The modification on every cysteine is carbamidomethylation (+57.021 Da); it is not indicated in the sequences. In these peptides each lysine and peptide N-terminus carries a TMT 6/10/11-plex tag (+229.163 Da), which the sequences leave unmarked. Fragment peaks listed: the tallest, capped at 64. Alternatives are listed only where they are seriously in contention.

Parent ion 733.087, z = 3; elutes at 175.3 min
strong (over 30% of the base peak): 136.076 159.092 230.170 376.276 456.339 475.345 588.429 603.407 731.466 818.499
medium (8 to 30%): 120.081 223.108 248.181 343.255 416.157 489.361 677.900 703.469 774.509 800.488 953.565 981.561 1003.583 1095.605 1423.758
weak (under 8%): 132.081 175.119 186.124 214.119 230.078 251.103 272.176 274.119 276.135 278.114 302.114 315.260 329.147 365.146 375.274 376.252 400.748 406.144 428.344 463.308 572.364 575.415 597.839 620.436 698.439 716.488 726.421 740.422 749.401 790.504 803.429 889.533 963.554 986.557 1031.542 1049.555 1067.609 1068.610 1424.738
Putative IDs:
#1 LLFQSYNVNDWLVK [high, 99%]
Formula: C99[13C]8H163N21[15N]2O26
Calculated mass: 2196.2349 Da
Share of listed intensity explained: 85%
Bond coverage: 13 of 13
Protein: Nuclear receptor coactivator 4 (NCOA4, Q13772)
Residues: 330-343
Residues the ladder does not order: none
Annotated peaks: y1 +K 376.276; y2 +V 475.345; y3 +L 588.429; y4 +W 774.509; y5 +D 889.533; y6 +N 1003.583; b1 +L 343.255; b2 +L 456.339; b3 +F 603.407; b4 +Q 731.466; b5 +S 818.499; b6 +Y 981.561; b7 +N 1095.605; y6-NH3 986.557; b5-H2O 800.488; b6-H2O 963.554; a1 315.260; a2 428.344; a3 575.415; a4 703.469; a5 790.504; a6 953.565; a7 1067.609; int(NV-CO) 186.124; int(NV) 214.119; int(SY-CO) 223.108; int(ND) 230.078; int(SY) 251.103; int(DW-CO) 274.119; int(FQ) 276.135; int(YN) 278.114; int(DW) 302.114; int(VND) 329.147; int(SYN) 365.146; int(NDW) 416.157; immonium F 120.081; immonium Y 136.076; immonium W 159.092; whole tag 230.170; a7 13C 1068.610

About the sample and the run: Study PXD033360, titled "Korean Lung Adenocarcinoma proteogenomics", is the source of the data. Material from Homo sapiens was analysed. The sample: material: lung tissue; clinical group: never-smoker lung adenocarcinoma without EGFR or ALK alteration; extract: tryptic peptides, high-pH reversed-phase fraction, global proteome; fraction: 5. Enzymatic digestion was performed using trypsin. MS/MS on Q Exactive, fragmentation by HCD.